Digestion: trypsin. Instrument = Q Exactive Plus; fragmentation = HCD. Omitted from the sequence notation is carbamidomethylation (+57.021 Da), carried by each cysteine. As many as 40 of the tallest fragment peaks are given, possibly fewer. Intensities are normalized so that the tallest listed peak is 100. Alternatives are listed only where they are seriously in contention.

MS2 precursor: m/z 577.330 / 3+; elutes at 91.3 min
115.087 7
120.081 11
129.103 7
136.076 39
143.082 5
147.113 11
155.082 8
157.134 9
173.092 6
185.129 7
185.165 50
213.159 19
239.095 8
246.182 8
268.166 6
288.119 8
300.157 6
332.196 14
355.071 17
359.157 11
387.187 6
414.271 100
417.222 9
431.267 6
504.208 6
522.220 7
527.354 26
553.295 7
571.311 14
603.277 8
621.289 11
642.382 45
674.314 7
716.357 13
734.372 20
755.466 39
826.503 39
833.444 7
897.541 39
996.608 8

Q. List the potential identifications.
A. IVTADAYVAALDIPGIK
Probability: 0.99

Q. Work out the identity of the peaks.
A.
m/z 414.27: y4
m/z 185.17: a2
m/z 642.38: y6
m/z 897.54: y9
m/z 826.50: y8
m/z 755.47: y7
m/z 136.08: Y immonium
m/z 527.35: y5
m/z 734.37: b7
m/z 213.16: b2
m/z 571.31: b6
m/z 716.36: b7-H2O
m/z 147.11: y1
m/z 359.16: internal TADA
m/z 157.13: internal AL-CO
m/z 155.08: internal PG
m/z 996.61: y10
m/z 288.12: internal TAD
m/z 115.09: internal AA-CO
m/z 553.30: b6-H2O
m/z 129.10: y1-H2O
m/z 185.13: internal AL
m/z 833.44: b8
m/z 173.09: internal TA
m/z 300.16: internal ALD
m/z 387.19: internal VTAD
m/z 268.17: internal IPG
m/z 143.08: internal AA

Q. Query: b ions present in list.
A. b2, b6, b7 and b8.

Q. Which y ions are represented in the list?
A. y1, y4, y5, y6, y7, y8, y9 and y10.

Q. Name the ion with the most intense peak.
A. m/z 414.271 is due to y4, that is, the last 4 residues (PGIK), charge 1+.